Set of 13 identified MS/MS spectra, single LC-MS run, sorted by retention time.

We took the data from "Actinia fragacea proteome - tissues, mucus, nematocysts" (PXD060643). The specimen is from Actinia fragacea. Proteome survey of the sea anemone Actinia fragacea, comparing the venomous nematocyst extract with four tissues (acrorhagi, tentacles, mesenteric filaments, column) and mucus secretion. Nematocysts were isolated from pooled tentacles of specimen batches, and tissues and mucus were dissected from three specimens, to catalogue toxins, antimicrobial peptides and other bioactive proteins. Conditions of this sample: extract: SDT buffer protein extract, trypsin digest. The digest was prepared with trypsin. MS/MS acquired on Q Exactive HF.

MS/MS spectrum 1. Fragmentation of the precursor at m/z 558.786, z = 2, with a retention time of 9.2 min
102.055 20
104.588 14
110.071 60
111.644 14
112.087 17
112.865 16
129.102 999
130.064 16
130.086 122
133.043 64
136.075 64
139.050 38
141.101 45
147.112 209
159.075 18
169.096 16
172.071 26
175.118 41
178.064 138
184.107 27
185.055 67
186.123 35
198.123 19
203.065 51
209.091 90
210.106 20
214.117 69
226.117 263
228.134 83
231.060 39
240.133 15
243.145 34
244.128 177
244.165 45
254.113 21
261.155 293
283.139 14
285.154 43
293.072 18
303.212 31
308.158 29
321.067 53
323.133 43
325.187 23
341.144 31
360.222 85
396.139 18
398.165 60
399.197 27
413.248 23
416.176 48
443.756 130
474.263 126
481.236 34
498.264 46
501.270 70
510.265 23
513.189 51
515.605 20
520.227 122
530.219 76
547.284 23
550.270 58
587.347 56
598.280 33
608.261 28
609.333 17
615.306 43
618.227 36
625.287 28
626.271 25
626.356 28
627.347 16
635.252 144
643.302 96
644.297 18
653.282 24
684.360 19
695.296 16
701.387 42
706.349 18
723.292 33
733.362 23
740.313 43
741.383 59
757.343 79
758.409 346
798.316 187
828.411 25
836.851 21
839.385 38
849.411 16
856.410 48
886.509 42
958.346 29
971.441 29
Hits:
* DDKGNINVNK, 99%
Fragment ions: 147.11 [y1 +K], 261.16 [y2 +N], 360.22 [y3 +V], 474.26 [y4 +N], 587.35 [y5 +I], 701.39 [y6 +N], 758.41 [y7 +G], 886.51 [y8 +K], 443.76 [y8^2], 501.27 [y9^2 +D], 231.06 [b2 +DD], 416.18 [b4 +KG], 530.22 [b5 +N], 643.30 [b6 +I], 757.34 [b7 +N], 856.41 [b8 +V], 129.10 [y1-H2O], 130.09 [y1-NH3], 243.15 [y2-H2O], 244.13 [y2-NH3], 684.36 [y6-NH3], 741.38 [y7-NH3], 341.14 [b3-H2O], 398.17 [b4-H2O], 513.19 [b5-NH3], 625.29 [b6-H2O], 626.27 [b6-NH3], 740.31 [b7-NH3], 839.39 [b8-NH3], 203.07 [a2], 615.31 [a6], 828.41 [a8], 550.27 [precursor-NH3^2], 172.07 [internal GN], 186.12 [internal KG], 214.12 [internal NV], 228.13 [internal NI], 285.15 [internal GNI], 399.20 [internal GNIN], 413.25 [internal KGNI]

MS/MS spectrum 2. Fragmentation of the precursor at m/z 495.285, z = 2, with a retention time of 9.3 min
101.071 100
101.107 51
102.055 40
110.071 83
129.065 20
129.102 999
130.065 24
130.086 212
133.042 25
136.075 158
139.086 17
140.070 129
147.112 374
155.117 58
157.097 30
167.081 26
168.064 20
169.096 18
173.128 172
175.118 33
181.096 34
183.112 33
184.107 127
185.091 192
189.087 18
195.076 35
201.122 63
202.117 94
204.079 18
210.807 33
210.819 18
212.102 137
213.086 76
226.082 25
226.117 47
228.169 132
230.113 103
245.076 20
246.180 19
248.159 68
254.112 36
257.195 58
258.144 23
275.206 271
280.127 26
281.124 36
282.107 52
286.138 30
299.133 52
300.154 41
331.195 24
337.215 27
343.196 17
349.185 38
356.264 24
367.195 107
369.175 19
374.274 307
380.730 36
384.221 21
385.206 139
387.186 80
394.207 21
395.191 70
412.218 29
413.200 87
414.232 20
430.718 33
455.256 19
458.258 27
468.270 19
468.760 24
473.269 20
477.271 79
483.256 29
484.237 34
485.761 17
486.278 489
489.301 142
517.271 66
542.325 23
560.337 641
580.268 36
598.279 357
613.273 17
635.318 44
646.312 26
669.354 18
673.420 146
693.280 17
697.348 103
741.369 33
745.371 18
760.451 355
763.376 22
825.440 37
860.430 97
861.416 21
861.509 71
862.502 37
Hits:
* QTSIADVKK, 99%
Fragment ions: 147.11 [y1 +K], 275.21 [y2 +K], 374.27 [y3 +V], 489.30 [y4 +D], 560.34 [y5 +A], 673.42 [y6 +I], 337.22 [y6^2], 760.45 [y7 +S], 380.73 [y7^2], 230.11 [b2 +QT], 129.10 [y1-H2O], 130.09 [y1-NH3], 257.20 [y2-H2O], 356.26 [y3-H2O], 542.33 [y5-H2O], 212.10 [b2-H2O], 213.09 [b2-NH3], 299.13 [b3-H2O], 412.22 [b4-H2O], 413.20 [b4-NH3], 483.26 [b5-H2O], 484.24 [b5-NH3], 598.28 [b6-H2O], 697.35 [b7-H2O], 825.44 [b8-H2O], 101.07 [a1], 202.12 [a2], 486.28 [precursor-H2O^2], 173.13 [internal SI-CO], 183.11 [internal SI-H2O], 189.09 [internal TS], 201.12 [internal SI], 228.17 [internal VK], 286.14 [internal ADV], 300.15 [internal IAD], 343.20 [internal DVK], 387.19 [internal SIAD], 414.23 [internal ADVK], 101.11 [immonium K]

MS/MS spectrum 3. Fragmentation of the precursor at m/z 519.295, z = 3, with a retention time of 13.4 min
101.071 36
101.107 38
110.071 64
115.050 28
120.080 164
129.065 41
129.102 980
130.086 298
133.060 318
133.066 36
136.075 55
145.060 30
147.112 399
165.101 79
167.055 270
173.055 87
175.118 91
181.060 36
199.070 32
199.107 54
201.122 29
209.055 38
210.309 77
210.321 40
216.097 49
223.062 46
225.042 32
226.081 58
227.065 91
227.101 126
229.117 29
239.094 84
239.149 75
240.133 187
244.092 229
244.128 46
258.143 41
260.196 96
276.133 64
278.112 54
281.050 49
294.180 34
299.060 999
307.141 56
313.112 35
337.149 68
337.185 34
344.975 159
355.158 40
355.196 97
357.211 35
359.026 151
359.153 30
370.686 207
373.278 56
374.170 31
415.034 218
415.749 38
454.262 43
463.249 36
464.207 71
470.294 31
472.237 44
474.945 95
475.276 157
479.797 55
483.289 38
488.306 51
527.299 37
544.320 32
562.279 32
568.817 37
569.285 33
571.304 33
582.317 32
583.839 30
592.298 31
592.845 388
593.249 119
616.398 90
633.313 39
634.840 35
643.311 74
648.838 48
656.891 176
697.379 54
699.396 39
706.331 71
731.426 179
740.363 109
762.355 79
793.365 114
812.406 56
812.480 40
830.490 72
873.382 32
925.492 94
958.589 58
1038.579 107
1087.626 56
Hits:
* DQKPEKVDKDIIK, 99%
Fragment ions: 147.11 [y1 +K], 260.20 [y2 +I], 373.28 [y3 +I], 488.31 [y4 +D], 616.40 [y5 +K], 731.43 [y6 +D], 830.49 [y7 +V], 415.75 [y7^2], 958.59 [y8 +K], 479.80 [y8^2], 1087.63 [y9 +E], 544.32 [y9^2], 592.85 [y10^2 +P], 656.89 [y11^2 +K], 244.09 [b2 +DQ], 592.30 [b10^2], 648.84 [b11^2 +I], 129.10 [y1-H2O], 130.09 [y1-NH3], 470.29 [y4-H2O], 357.21 [y6-H2O^2], 812.48 [y7-H2O], 583.84 [y10-H2O^2], 226.08 [b2-H2O], 227.07 [b2-NH3], 355.16 [b3-NH3], 216.10 [a2], 337.19 [internal KPE-H2O], 355.20 [internal KPE], 359.15 [internal DKD], 454.26 [internal PEKV], 472.24 [internal EKVD], 483.29 [internal KPEK], 569.29 [internal PEKVD], 101.07 [immonium Q], 101.11 [immonium K]

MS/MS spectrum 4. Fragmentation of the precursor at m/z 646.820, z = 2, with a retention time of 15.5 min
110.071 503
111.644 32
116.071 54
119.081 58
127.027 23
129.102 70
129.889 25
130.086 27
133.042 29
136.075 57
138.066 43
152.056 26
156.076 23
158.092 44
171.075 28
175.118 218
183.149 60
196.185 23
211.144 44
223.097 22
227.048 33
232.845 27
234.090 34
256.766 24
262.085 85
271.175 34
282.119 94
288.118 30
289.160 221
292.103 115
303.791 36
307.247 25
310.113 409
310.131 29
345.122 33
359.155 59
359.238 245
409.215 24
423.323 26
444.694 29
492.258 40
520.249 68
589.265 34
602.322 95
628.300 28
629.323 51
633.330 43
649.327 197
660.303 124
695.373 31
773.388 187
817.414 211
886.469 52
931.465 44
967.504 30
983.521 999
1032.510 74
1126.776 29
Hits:
* DGHPIIAANDNR, 99%
Fragment ions: 175.12 [y1 +R], 289.16 [y2 +N], 589.27 [y5 +AND], 660.30 [y6 +A], 773.39 [y7 +I], 886.47 [y8 +I], 983.52 [y9 +P], 310.11 [b3 +DGH], 520.25 [b5 +PI], 633.33 [b6 +I], 158.09 [y1-NH3], 292.10 [b3-H2O], 282.12 [a3], 183.15 [internal PI-CO], 211.14 [internal PI], 110.07 [immonium H]

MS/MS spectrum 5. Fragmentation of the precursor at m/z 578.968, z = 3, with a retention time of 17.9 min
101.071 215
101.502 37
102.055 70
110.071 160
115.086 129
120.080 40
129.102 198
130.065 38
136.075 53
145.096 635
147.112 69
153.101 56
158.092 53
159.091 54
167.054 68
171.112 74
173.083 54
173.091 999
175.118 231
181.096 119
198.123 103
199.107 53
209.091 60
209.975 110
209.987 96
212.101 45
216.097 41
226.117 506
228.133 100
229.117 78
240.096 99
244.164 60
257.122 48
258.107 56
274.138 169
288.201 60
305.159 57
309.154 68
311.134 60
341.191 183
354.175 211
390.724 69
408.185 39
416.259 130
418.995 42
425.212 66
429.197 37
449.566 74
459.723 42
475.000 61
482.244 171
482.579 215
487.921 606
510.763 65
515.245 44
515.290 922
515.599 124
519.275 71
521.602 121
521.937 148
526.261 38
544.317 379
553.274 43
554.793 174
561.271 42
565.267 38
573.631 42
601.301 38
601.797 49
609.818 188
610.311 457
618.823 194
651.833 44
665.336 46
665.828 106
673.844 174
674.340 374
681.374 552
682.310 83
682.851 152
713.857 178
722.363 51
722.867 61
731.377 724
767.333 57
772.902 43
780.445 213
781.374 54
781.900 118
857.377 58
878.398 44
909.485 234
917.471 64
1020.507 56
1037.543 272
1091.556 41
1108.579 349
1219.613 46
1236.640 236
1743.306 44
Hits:
* TATPQQAQEVHQQLR, 99%
Fragment ions: 175.12 [y1 +R], 288.20 [y2 +L], 416.26 [y3 +Q], 544.32 [y4 +Q], 681.37 [y5 +H], 341.19 [y5^2], 780.45 [y6 +V], 390.72 [y6^2], 909.49 [y7 +E], 1037.54 [y8 +Q], 519.28 [y8^2], 1108.58 [y9 +A], 554.79 [y9^2], 1236.64 [y10 +Q], 618.82 [y10^2], 682.85 [y11^2 +Q], 731.38 [y12^2 +P], 487.92 [y12^3], 781.90 [y13^2 +T], 521.60 [y13^3], 173.09 [b2 +TA], 274.14 [b3 +T], 158.09 [y1-NH3], 1020.51 [y8-NH3], 510.76 [y8-NH3^2], 1091.56 [y9-NH3], 1219.61 [y10-NH3], 609.82 [y10-H2O^2], 610.31 [y10-NH3^2], 673.84 [y11-H2O^2], 674.34 [y11-NH3^2], 722.87 [y12-NH3^2], 772.90 [y13-H2O^2], 145.10 [a2], 171.11 [internal TP-CO], 181.10 [internal TP-H2O], 198.12 [internal PQ-CO], 199.11 [internal TP], 226.12 [internal PQ], 229.12 [internal EV], 240.10 [internal QE-H2O], 257.12 [internal QQ], 258.11 [internal QE], 354.18 [internal PQQ], 425.21 [internal PQQA], 553.27 [internal PQQAQ], 682.31 [internal PQQAQE], 101.07 [immonium Q], 102.06 [immonium E], 110.07 [immonium H], 521.94 [y13^3 13C]

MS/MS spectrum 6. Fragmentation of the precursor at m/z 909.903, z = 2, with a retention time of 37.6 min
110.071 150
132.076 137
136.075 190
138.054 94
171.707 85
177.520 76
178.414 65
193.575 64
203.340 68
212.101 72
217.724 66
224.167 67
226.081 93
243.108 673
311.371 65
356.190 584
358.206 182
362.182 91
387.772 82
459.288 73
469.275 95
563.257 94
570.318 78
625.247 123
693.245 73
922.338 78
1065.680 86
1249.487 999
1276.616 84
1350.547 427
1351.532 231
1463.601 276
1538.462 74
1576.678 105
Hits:
* NQLLTPEC(cam)QGDDC(cam)IR, 90%
Fragment ions: 563.26 [y4], 1249.49 [y10], 625.25 [y10^2], 1350.55 [y11 +T], 1463.60 [y12 +L], 243.11 [b2 +NQ], 356.19 [b3 +L], 469.28 [b4 +L], 570.32 [b5 +T], 226.08 [b2-NH3]

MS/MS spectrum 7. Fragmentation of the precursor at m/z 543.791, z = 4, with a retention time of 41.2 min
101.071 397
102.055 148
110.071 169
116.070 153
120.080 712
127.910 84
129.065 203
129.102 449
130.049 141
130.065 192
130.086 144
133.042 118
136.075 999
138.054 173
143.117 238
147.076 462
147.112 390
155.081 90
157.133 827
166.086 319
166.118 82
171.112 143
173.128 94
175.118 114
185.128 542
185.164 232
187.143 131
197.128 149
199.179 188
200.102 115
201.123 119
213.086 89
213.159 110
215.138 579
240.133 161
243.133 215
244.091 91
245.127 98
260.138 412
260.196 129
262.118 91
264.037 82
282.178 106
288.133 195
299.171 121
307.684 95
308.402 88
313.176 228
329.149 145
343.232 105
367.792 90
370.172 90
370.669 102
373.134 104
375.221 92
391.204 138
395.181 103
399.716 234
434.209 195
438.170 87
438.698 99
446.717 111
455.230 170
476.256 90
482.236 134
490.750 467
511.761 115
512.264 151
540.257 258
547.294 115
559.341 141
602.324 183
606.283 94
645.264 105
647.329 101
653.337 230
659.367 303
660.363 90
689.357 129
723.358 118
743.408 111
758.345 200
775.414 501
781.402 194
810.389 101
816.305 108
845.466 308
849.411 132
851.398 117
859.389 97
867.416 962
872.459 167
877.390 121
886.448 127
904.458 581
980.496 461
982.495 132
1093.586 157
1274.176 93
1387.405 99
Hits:
* IM(ox)AHAIQQAVLLGYNEEKK, 98%
Fragment ions: 147.11 [y1 +K], 647.33 [y5], 810.39 [y6 +Y], 867.42 [y7 +G], 434.21 [y7^2], 1093.59 [y9 +LL], 547.29 [y9^2], 540.26 [b5], 653.34 [b6 +I], 781.40 [b7 +Q], 391.20 [b7^2], 455.23 [b8^2 +Q], 980.50 [b9 +A], 490.75 [b9^2], 129.10 [y1-H2O], 130.09 [y1-NH3], 849.41 [y7-H2O], 197.13 [b2-CH4SO], 476.26 [b5-CH4SO], 446.72 [b8-NH3^2], 482.24 [b9-NH3^2], 512.26 [a5], 299.17 [internal QAV], 373.13 [internal NEE], 101.07 [immonium Q], 102.06 [immonium E], 110.07 [immonium H], 136.08 [immonium Y]

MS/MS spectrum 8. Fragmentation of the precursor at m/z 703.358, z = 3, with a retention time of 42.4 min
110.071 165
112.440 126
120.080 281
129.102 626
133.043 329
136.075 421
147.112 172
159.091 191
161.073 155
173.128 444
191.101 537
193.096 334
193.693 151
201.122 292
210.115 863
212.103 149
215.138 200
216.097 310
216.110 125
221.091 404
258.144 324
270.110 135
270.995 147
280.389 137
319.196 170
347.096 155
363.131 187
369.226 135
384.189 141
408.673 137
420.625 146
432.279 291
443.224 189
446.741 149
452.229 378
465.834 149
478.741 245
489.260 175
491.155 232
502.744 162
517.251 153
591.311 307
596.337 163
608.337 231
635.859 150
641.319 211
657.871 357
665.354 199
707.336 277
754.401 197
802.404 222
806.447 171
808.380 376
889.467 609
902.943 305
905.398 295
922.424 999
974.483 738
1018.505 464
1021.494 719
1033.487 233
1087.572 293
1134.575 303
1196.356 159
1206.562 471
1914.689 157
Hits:
* GYLKEPNTAIVNTC(cam)DLTAK, 90%
Fragment ions: 147.11 [y1 +K], 319.20 [y3 +TA], 432.28 [y4 +L], 707.34 [y6 +C(cam)D], 808.38 [y7 +T], 922.42 [y8 +N], 1021.49 [y9 +V], 1134.58 [y10 +I], 221.09 [b2 +GY], 591.31 [b5 +LKE], 802.40 [b7 +PN], 452.23 [b8^2 +T], 974.48 [b9 +A], 1087.57 [b10 +I], 129.10 [y1-H2O], 201.12 [y2-NH3], 905.40 [y8-NH3], 443.22 [b8-H2O^2], 478.74 [b9-H2O^2], 193.10 [a2], 212.10 [internal PN], 215.14 [internal LT], 216.10 [internal NT], 258.14 [internal KE], 491.16 [internal NTC(cam)D], 596.34 [internal PNTAIV], 133.04 [immonium C(cam)], 136.08 [immonium Y]

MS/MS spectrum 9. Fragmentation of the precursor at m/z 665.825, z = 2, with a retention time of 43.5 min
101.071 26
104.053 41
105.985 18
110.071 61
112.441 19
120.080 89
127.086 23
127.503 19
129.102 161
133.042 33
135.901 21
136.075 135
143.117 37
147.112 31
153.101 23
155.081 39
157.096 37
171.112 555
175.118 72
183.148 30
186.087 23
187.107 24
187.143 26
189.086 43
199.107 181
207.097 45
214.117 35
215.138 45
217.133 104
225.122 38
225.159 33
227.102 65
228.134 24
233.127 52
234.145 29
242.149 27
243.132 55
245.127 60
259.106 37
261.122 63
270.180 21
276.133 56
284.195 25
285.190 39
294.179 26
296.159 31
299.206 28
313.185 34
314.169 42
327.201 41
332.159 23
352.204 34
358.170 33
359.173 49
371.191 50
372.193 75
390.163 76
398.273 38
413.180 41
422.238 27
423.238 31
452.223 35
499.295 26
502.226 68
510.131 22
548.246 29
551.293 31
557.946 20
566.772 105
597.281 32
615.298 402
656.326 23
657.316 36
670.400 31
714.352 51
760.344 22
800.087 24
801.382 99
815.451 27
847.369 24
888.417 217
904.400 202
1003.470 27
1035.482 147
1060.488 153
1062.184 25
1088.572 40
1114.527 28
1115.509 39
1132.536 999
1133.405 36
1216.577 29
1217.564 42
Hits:
* TPPFSSYVYNR, 99%
Fragment ions: 175.12 [y1 +R], 452.22 [y3 +YN], 551.29 [y4 +V], 714.35 [y5 +Y], 801.38 [y6 +S], 888.42 [y7 +S], 1035.48 [y8 +F], 1132.54 [y9 +P], 566.77 [y9^2], 615.30 [y10^2 +P], 199.11 [b2 +TP], 296.16 [b3 +P], 1114.53 [y9-H2O], 1115.51 [y9-NH3], 171.11 [a2], 217.13 [internal PF-CO], 245.13 [internal PF], 332.16 [internal PFS], 120.08 [immonium F], 136.08 [immonium Y]

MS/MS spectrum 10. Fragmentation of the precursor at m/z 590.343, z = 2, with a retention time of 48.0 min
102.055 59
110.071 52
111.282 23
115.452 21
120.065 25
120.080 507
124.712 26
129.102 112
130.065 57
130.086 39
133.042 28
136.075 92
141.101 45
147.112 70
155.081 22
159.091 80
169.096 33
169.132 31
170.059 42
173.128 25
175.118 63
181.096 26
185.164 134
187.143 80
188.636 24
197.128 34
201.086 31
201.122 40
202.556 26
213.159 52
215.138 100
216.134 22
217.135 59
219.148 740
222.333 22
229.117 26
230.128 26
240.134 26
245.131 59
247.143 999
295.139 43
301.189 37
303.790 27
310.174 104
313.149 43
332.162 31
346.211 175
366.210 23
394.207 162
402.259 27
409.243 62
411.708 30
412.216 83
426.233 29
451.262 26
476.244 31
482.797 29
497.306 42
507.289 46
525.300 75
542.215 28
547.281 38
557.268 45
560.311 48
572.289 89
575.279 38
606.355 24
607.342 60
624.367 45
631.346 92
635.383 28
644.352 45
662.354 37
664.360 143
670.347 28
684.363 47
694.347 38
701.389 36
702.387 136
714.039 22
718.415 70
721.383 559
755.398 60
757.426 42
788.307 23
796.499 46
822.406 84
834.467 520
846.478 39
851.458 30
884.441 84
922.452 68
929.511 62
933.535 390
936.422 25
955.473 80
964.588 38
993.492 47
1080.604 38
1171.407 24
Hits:
* VFVIGGPTVYK, 99%
Fragment ions: 147.11 [y1 +K], 310.17 [y2 +Y], 409.24 [y3 +V], 607.34 [y5 +PT], 664.36 [y6 +G], 721.38 [y7 +G], 834.47 [y8 +I], 933.54 [y9 +V], 1080.60 [y10 +F], 247.14 [b2 +VF], 346.21 [b3 +V], 129.10 [y1-H2O], 130.09 [y1-NH3], 219.15 [a2], 155.08 [internal GP], 173.13 [internal TV-CO], 185.16 [internal VI-CO], 201.12 [internal TV], 213.16 [internal VI], 313.15 [internal GGPT], 120.08 [immonium F], 136.08 [immonium Y]

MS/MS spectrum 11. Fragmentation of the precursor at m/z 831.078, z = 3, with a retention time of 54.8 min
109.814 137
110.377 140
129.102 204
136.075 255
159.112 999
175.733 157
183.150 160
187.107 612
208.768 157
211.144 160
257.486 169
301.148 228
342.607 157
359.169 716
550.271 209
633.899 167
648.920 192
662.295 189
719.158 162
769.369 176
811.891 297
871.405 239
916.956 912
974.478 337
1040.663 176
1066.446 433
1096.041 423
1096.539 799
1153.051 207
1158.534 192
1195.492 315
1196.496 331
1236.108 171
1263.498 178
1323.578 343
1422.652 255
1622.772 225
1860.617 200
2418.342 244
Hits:
* SVNPFNPITVVKEGNETDNFNR, 90%
Fragment ions: 550.27 [y4], 1066.45 [y9], 1195.49 [y10 +E], 1323.58 [y11 +K], 662.30 [y11^2], 1422.65 [y12 +V], 1622.77 [y14 +TV], 811.89 [y14^2], 916.96 [y16^2 +PI], 1096.04 [y19^2 +PFN], 1153.05 [y20^2 +N], 187.11 [b2 +SV], 301.15 [b3 +N], 159.11 [a2], 183.15 [internal PI-CO], 211.14 [internal PI], 359.17 [internal NPF], 1096.54 [y19^2 13C], 1196.50 [y10 13C]

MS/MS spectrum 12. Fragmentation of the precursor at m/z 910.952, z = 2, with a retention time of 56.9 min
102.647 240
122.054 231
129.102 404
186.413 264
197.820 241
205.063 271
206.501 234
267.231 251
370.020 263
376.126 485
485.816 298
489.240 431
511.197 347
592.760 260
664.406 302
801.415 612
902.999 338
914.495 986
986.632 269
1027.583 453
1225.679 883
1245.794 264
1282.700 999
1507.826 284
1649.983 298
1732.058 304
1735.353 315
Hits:
* M(ox)GGNYGPTILAQLNAER, 99%
Fragment ions: 489.24 [y4], 801.42 [y7 +AQL], 914.50 [y8 +L], 1027.58 [y9 +I], 1225.68 [y11 +PT], 1282.70 [y12 +G], 205.06 [b2 +M(ox)G], 376.13 [b4 +GN]

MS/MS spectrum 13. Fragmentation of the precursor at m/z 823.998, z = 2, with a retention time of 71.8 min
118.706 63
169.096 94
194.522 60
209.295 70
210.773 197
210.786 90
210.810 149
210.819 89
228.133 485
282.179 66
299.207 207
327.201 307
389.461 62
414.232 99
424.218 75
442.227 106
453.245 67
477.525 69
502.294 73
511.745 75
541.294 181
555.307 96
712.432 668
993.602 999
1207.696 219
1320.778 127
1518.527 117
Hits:
* GGIVIDVPAIPINQLK, 90%
Fragment ions: 502.29 [y4], 712.43 [y6 +PI], 993.60 [y9 +PAI], 1207.70 [y11 +DV], 1320.78 [y12 +I], 228.13 [b3 +GGI], 327.20 [b4 +V], 555.31 [b6 +ID], 299.21 [a4], 169.10 [internal PA], 282.18 [internal PAI], 453.25 [internal PINQ]